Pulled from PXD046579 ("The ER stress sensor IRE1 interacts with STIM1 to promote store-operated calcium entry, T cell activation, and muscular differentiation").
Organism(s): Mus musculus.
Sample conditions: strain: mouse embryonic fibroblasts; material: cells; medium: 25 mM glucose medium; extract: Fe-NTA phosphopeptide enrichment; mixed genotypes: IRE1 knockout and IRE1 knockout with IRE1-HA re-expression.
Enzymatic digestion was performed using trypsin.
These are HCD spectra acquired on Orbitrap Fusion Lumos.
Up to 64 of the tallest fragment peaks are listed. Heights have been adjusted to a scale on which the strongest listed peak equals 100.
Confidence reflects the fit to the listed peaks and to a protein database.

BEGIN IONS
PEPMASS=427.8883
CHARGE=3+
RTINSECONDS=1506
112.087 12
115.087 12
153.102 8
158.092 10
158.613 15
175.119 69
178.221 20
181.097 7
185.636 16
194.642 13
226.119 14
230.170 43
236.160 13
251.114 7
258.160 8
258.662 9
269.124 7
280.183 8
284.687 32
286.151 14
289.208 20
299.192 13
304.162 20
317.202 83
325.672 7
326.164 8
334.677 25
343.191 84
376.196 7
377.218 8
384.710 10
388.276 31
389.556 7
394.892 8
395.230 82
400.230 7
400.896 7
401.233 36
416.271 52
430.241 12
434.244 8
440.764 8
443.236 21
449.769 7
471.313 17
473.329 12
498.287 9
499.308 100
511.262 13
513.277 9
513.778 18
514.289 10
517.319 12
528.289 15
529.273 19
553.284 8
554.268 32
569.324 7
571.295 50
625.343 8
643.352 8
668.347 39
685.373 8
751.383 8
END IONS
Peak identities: y1 +R 175.12, y2 +E 304.16, y5 +PQR 685.37, y5^2 343.19, b1 +[TMT6plex]-S 317.20, b2 +V 416.27, b7^2 554.27, y1-NH3 158.09, y2-H2O 286.15, y3-NH3 443.24, y4-NH3 571.30, y5-NH3 668.35, y5-NH3^2 334.68, y6-H3PO4^2 384.71, y7-H3PO4^2 434.24, b3-H3PO4 499.31, b6-H3PO4^2 440.76, a1 289.21, a2 388.28, precursor-H3PO4^3 395.23, internal PQ 226.12, internal PQRE 511.26, imm(R-NH3) 112.09, tag ion 230.17
Proposed sequence: [TMT6plex]-SVT[Phospho]PQRER
Estimated confidence: 0.99
Modifications: a TMT 6/10/11-plex tag on the N-terminus and phosphorylation on T3 | Formula: C47[13C]4H90N16[15N]O19P | Calculated mass: 1280.6441 Da | Protein: Serine/arginine repetitive matrix protein 2 (Srrm2, Q8BTI8) | Precursor neutral mass: 1280.643 Da